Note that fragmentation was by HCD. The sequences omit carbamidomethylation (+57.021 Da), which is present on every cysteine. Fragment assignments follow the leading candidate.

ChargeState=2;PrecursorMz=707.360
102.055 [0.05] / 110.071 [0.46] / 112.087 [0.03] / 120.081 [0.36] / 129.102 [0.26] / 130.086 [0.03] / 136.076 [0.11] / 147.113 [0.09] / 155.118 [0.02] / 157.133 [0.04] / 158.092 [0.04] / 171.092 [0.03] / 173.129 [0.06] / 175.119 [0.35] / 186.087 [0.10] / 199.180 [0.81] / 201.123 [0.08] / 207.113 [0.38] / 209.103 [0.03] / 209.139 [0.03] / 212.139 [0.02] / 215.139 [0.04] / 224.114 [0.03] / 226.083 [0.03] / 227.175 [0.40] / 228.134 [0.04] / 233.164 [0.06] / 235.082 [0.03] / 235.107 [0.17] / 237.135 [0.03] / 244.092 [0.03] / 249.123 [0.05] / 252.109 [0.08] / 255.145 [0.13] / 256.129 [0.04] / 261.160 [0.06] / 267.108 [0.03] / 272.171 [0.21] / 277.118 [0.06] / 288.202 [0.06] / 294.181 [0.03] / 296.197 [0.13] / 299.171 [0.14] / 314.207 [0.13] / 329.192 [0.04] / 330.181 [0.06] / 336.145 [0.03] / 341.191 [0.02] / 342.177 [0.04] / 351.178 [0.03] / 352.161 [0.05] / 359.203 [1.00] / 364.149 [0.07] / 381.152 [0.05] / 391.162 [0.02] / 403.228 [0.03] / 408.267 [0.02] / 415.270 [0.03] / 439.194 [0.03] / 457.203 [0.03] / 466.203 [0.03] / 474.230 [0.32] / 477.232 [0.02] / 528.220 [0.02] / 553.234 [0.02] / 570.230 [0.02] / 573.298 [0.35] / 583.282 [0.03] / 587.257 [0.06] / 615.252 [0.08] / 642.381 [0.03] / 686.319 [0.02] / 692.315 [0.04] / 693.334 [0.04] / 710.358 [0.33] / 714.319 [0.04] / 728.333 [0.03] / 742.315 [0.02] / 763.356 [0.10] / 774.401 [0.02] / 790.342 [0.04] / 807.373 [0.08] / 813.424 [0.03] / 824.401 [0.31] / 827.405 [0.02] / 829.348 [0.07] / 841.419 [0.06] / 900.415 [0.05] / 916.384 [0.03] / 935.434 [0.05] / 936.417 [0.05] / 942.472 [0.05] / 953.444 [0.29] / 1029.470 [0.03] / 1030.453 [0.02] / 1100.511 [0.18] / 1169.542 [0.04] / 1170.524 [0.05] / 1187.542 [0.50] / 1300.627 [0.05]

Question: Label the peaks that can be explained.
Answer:
175.119	y1 +R
272.171	y2 +P
359.203	y3 +S
474.230	y4 +D
573.298	y5 +V
710.358	y6 +H
824.401	y7 +N
953.444	y8 +E
1100.511	y9 +F
1187.542	y10 +S
1300.627	y11 +L
227.175	b2 +IL
314.207	b3 +S
841.419	b7
158.092	y1-NH3
255.145	y2-NH3
341.191	y3-H2O
342.177	y3-NH3
457.203	y4-NH3
693.334	y6-NH3
807.373	y7-NH3
935.434	y8-H2O
936.417	y8-NH3
1169.542	y10-H2O
1170.524	y10-NH3
296.197	b3-H2O
199.180	a2
813.424	a7
173.129	internal LS-CO
201.123	internal LS
207.113	internal SF-CO
209.139	internal HV-CO
224.114	internal NH-CO
226.083	internal EN-H2O
235.107	internal SF
237.135	internal HV
244.092	internal EN
249.123	internal FE-CO
252.109	internal NH
277.118	internal FE
351.178	internal NHV
352.161	internal HVD
364.149	internal SFE
381.152	internal ENH
391.162	internal FEN
439.194	internal HVDS
466.203	internal NHVD
477.232	internal LSFE
528.220	internal FENH
102.055	E immonium
110.071	H immonium
112.087	R-NH3 immonium
120.081	F immonium

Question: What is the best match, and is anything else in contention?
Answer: ILSFENHVDSPR (confidence 99%)